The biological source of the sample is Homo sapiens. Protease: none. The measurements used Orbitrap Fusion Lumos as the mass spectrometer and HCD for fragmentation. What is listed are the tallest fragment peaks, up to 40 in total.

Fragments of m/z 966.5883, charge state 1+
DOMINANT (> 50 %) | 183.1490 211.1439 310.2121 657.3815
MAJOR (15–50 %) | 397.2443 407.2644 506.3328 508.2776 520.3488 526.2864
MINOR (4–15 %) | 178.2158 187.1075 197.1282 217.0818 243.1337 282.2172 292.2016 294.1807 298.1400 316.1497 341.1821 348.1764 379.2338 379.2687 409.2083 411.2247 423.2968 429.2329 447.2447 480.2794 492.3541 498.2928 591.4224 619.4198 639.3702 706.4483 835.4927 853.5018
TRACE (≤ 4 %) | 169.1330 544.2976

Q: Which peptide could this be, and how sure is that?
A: IPVPIVSEL, probability 99%

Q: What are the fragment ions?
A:
211.1439 b2
310.2121 b3
657.3815 y6
183.1490 a2
407.2644 b4
526.2864 int(PIVSE)
397.2443 int(PIVS)
520.3488 b5
506.3328 int(PVPIV)
197.1282 int(PV)
619.4198 b6
492.3541 a5
447.2447 y4
591.4224 a6
243.1337 y2-H2O
298.1400 int(VSE-H2O)
639.3702 y6-H2O
853.5018 y8
294.1807 int(PVP)
835.4927 b8
348.1764 y3
217.0818 int(SE)
316.1497 int(VSE)
429.2329 y4-H2O
379.2687 a4
706.4483 b7
187.1075 int(VS)
282.2172 a3
169.1330 int(PV-CO)